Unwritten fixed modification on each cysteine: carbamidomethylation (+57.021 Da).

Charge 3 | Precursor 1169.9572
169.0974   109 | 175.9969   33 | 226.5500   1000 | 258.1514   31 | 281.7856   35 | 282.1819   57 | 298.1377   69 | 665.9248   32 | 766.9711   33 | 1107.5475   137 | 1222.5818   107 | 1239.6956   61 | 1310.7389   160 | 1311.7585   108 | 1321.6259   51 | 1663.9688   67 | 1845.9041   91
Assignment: KLVGNPALEFVAAPALAPAEVQVDPALMEQYQK
Conf.: 60%
Observed mass: 3506.850 Da
Assignments:
* 1107.55 = y9
* 1222.58 = y10
* 1321.63 = y11
* 1845.90 = y16
* 1239.70 = b12
* 1310.74 = b13
* 282.18 = internal PAL
* 298.14 = internal PAE

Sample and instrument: Organism: Fomitopsis pinicola. Digestion was done with trypsin. Spectra from Orbitrap Exploris 480.